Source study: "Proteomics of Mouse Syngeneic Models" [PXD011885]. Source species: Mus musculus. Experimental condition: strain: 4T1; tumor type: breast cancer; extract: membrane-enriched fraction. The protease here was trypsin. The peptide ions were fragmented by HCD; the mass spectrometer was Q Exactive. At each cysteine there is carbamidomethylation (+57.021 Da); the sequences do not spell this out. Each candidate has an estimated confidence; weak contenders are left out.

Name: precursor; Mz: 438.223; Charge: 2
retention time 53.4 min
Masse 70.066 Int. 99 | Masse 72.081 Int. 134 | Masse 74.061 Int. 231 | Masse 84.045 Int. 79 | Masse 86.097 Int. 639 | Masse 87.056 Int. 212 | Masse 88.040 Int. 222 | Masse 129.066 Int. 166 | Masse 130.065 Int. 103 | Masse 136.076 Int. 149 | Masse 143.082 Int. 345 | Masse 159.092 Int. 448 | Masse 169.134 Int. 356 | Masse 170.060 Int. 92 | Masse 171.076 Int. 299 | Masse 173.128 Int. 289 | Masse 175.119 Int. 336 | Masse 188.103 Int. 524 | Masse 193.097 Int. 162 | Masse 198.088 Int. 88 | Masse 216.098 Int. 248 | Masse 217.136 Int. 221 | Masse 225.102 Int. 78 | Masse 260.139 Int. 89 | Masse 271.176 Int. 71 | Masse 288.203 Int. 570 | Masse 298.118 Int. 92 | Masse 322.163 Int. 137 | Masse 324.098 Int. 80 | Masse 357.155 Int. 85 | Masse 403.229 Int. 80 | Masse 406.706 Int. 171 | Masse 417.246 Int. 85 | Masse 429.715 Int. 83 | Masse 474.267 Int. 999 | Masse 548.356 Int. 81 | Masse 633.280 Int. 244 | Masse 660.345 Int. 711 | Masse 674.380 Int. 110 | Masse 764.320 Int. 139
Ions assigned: y1 +R (175.119) | y2 +I (288.203) | y3 +E (417.246) | y4 +G (474.267) | y5 +W (660.345) | b2 +NT (216.098) | y2-17 (271.176) | y5-17^2+ (322.163) | b2-18 (198.088) | a1 (87.056) | a2 (188.103) | T immonium (74.061) | E-18 immonium (84.045) | L/I immonium (86.097) | W immonium (159.092)
Interpretation: NTWGEIR, 0.99
Calculated mass: 874.4297 Da | Matched intensity: 58% | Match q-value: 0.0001